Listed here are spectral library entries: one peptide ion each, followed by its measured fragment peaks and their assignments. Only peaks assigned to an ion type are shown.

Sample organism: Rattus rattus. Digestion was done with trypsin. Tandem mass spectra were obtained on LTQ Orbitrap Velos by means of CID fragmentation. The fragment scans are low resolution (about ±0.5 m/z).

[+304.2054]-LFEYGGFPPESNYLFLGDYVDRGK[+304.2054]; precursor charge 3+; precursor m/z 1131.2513
332.9 183 y3++
418.4 483 b1
508.3 147 y2
521.4 208 y6++
537.3 125 a2
565.4 355 b2
664.4 493 y3
666.5 129 a3
694.5 608 b3
695.4 152 b3 isotope
737.5 115 y10++
779.6 150 y4
857.6 535 b4
858.6 214 b4 isotope
878.6 107 y5
914.7 224 b5
971.7 999 b6
972.7 396 b6 isotope
976.4 201 y14++
1041.7 732 y6
1042.7 345 y6 isotope
1137.9 628 y17++
1156.8 218 y7
1213.7 948 y8
1214.7 455 y8 isotope
1239.7 180 y19++
1268.4 397 y20++
1326.8 437 y9
1327.8 342 y9 isotope
1350.0 397 y21++
1414.2 141 y22++
1441.8 109 b10
1442.8 163 b22++
1473.8 535 y10
1474.8 322 y10 isotope
1488.0 418 y23++
1587.0 462 y11
1588.0 557 y11 isotope
1750.0 105 y12
Chance of being right: 99%

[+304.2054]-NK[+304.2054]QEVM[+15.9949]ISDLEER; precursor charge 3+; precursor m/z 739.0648
304.2 537 y2
419.3 192 b1
490.5 210 b3++
546.3 999 y4
547.3 198 y4 isotope
554.8 519 y9++ or b4++
748.4 271 y6
835.4 252 b9++
861.5 255 y7
956.3 936 b11++
Chance of being right: 99%

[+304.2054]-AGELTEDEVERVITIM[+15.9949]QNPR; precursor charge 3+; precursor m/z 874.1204
376.4 393 b1
433.4 222 b2
562.4 375 b3
622.6 338 y10++
675.3 236 b4
736.7 561 y12++
767.6 252 b11++
801.0 411 y13++
817.2 345 b12++
988.6 203 y8
1020.6 999 b7
1021.7 231 b7 isotope
1094.9 211 y18++
1123.2 896 y19++
1149.7 362 b8
1175.1 253 b18++
1248.7 215 b9
1377.7 236 b10
Chance of being right: 99%

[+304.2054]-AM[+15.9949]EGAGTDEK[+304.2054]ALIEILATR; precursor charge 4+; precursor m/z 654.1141
276.3 187 y2
347.3 602 y3
376.4 158 b1
442.4 105 y4-H2O
460.3 689 y4
461.3 116 y4 isotope
523.3 105 b2
573.4 456 y5
574.5 177 y5 isotope
702.5 999 y6
703.5 248 y6 isotope
709.6 260 b4
710.5 78 b4 isotope
808.2 236 b10++
815.6 707 y7
816.6 244 y7 isotope
834.7 76 b11-H2O++
837.6 96 b6
838.8 160 y12++
843.7 724 b11++
889.4 114 y13++
900.3 691 b12++
917.8 280 y14++
928.8 111 y8
953.4 74 y15++
981.9 131 y16++
999.7 81 y9
1021.3 497 b14++
1077.8 171 b15++
Chance of being right: 99%

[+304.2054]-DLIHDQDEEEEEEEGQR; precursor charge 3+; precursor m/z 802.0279
360.3 197 y3
420.3 945 b1
421.4 133 b1 isotope
471.3 70 y4-H2O
489.3 170 y4
505.3 109 a2
513.9 74 b6++
533.3 622 b2
534.4 202 b2 isotope
601.4 82 y5-NH3
618.5 576 y5 or a3
646.5 999 b3
647.5 339 b3 isotope
700.7 67 b9++
747.4 380 y6
748.5 158 y6 isotope
755.6 119 a4
858.5 218 y7-H2O
859.5 92 y7-H2O isotope
876.5 583 y7
877.5 256 y7 isotope
898.6 241 b5
987.5 135 y8-H2O
1005.6 404 y8
1006.6 92 y8 isotope
1116.6 76 y9-H2O
1117.6 110 y9-NH3
1134.5 197 y9
1263.6 88 y10
1264.7 73 y10 isotope
1378.7 101 y11
1379.6 86 y11 isotope
1621.9 109 y13
1622.8 107 y13 isotope
Chance of being right: 99%